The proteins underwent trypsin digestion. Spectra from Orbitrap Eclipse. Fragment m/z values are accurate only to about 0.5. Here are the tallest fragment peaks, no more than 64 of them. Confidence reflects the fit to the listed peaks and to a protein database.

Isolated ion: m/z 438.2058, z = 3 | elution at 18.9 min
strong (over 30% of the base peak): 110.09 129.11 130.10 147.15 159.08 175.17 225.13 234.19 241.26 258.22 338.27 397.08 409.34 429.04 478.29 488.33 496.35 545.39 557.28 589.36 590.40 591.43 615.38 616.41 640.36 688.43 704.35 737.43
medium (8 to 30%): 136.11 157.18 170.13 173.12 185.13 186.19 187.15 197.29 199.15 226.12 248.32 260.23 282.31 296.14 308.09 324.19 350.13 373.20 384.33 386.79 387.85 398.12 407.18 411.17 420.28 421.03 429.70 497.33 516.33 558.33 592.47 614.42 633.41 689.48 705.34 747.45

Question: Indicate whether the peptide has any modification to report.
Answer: Yes, the peptide carries oxidation on M7 and carbamidomethylation on C8.

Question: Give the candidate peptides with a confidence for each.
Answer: SHLASIM(+15.99)C(+57.02)YSK 99%

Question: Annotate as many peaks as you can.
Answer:
ion	m/z
y1+	147.15
y2+	234.19
y3++	199.15
y4+	557.28
y5+	704.35
y8++	488.33
b2+	225.13
b3+	338.27
b5+	496.35
y1-H2O+	129.11
y6++ or b4+	409.34
Imm-H	110.09
Imm-Y	136.11
b5+ M+1	497.33
y4+ M+1	558.33
y5+ M+1	705.34

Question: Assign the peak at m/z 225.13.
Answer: At m/z 225.13: b2+, corresponding to the first 2 residues (SH), charge 1+.

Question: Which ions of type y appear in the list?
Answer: y1, y2, y3, y4, y5 and y8.

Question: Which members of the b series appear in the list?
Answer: b2, b3 and b5.

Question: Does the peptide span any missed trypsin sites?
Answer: Missed cleavages: none.